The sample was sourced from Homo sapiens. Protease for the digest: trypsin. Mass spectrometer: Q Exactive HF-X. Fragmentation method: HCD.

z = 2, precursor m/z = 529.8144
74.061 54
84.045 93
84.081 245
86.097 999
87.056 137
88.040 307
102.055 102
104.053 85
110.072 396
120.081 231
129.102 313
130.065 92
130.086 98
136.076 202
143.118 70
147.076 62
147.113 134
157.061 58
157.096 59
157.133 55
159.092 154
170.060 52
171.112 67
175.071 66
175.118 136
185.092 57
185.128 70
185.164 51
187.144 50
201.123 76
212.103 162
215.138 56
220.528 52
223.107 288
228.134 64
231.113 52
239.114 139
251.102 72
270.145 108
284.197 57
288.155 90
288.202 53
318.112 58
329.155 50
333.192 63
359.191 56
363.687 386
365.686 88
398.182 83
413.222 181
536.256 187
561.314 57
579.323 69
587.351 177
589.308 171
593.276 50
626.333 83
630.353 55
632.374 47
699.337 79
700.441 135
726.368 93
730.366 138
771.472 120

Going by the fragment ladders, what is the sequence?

Charge 2+ and m/z 529.8144 put the neutral mass of the precursor at 1057.614 Da.

Starting from water plus a proton (19.018), the y series reads from the C-terminus:
y1 175.118: +156.100 = R
y2 288.202: +113.084 = L/I
y 587.351: +299.149 = perhaps L/I + W (order unknown)
y 771.472: +184.121 = perhaps A + L/I (order unknown)
Taking the last y ion from MH+ leaves 287.15 = perhaps M + R (order unknown)

b ladder, starting at 1.007 for a proton, read from the N-terminus:
b2 175.071: +174.064 = perhaps A + C, or S + S (order unknown)
b3 288.155: +113.084 = L/I
b4 359.191: +71.036 = A

The complement of y 587.351 lies 113.09 from b 359.191: L/I

From these steps alone: <174.064>LAL<299.149>LR. L stands for leucine or isoleucine, which have the same mass.

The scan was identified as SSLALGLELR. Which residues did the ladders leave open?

174.064: SS, 174.064 by calculation
299.149: GLE, 299.148 by calculation
Calculated mass 1057.613 Da; observed 1057.614 Da.

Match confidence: very strong, 99%
Ions assigned: 84.045 -> imm(E-H2O) | 86.097 -> imm(L/I) | 102.055 -> imm(E) | 147.076 -> a2 | 157.061 -> b2-H2O | 175.071 -> b2 | 175.118 -> y1 | 270.145 -> b3-H2O | 284.197 -> internal-LGL | 288.155 -> b3 | 288.202 -> y2 | 359.191 -> b4 | 587.351 -> y5 | 771.472 -> y7
Likely also present: RGDFIHVMDNSDPNWWK/4 at m/z 530.00, with 147.113 -> y1 | 329.155 -> b3 | 333.192 -> y2 | 589.308 -> b5 | 726.368 -> b6 | 730.366 -> y5